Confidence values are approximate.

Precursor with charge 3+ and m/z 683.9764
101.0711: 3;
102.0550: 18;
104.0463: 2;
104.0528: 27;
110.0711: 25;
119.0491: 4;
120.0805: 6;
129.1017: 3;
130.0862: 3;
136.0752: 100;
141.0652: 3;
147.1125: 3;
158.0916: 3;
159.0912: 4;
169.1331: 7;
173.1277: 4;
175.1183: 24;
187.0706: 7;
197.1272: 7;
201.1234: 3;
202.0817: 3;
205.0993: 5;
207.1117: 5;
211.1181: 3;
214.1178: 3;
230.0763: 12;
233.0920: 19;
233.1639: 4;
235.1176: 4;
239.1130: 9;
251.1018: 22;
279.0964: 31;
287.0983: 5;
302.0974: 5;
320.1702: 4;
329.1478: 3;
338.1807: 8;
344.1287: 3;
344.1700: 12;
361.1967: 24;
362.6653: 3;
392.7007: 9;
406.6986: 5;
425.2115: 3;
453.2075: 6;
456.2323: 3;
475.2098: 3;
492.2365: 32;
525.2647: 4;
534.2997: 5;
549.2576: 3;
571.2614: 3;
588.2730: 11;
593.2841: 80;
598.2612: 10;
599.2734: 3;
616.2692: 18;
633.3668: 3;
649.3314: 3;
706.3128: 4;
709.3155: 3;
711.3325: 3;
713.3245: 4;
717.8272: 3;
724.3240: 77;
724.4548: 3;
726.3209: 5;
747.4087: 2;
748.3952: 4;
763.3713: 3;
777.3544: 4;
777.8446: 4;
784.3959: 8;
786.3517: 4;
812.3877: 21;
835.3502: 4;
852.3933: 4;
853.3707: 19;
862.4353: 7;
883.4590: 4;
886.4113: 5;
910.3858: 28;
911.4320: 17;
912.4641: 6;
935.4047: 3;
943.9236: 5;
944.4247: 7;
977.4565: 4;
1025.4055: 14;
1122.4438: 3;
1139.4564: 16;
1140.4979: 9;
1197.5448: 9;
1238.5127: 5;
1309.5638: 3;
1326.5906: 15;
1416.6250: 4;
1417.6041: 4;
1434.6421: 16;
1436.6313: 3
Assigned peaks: 175.12 (y1 +R), 361.20 (y2 +W), 492.24 (y3 +M), 593.28 (y4 +T), 724.32 (y5 +M), 362.67 (y5^2), 853.37 (y6 +E), 910.39 (y7 +G), 1025.41 (y8 +D), 1139.46 (y9 +N), 1238.51 (y10 +V), 1434.64 (y12 +PV), 717.83 (y12^2), 786.35 (y13^2 +H), 886.41 (y15^2 +VT), 943.92 (y16^2 +D), 279.10 (b2 +YD), 616.27 (b5 +VTH), 713.32 (b6 +P), 812.39 (b7 +V), 406.70 (b7^2), 456.23 (b8^2 +V), 1197.54 (b11 +NDG), 599.27 (b11^2), 1326.59 (b12 +E), 158.09 (y1-NH3), 344.17 (y2-NH3), 475.21 (y3-NH3), 706.31 (y5-H2O), 835.35 (y6-H2O), 1416.63 (y12-H2O), 1417.60 (y12-NH3), 709.32 (y12-NH3^2), 777.35 (y13-H2O^2), 777.84 (y13-NH3^2), 935.40 (y16-NH3^2), 598.26 (b5-H2O), 1309.56 (b12-NH3), 251.10 (a2), 588.27 (a5), 784.40 (a7), 169.13 (internal PV-CO), 173.13 (internal VT-CO), 187.07 (internal GE), 197.13 (internal PV), 201.12 (internal VT), 202.08 (internal ND-CO), 205.10 (internal MT-CO), 211.12 (internal TH-CO), 214.12 (internal VN), 230.08 (internal ND), 233.09 (internal MT), 235.12 (internal HP), 239.11 (internal TH), 287.10 (internal NDG), 302.10 (internal DGE), 320.17 (internal VTH-H2O), 338.18 (internal VTH), 453.21 (internal DVTH), 525.26 (internal PVVND), 102.06 (imm(E)), 104.05 (imm(M)), 110.07 (imm(H)), 136.08 (imm(Y)), 159.09 (imm(W)), 944.42 (y16^2 M+1)
Shortlist: {"YDVTHPVVNDGEMTMWR": "very strong"}
Mass error: -0.5 ppm
Share of listed intensity explained: 85%
Cleavages seen: 15 of 16
Observed mass: 2048.907 Da
Order taken from the database: V3-T4

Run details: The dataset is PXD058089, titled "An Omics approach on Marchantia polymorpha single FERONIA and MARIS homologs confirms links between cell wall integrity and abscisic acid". The origin of the sample is Marchantia polymorpha. The sample: run type: fraction series; material: thallus with rhizoids; pooled conditions: Tak-1, Tak-2, Mpfer-1, Mpmri-1; extract: strong cation exchange fractionation; fraction: SCX fraction 8. Digestion enzyme: trypsin. Fragmentation: HCD; instrument: Q Exactive Plus.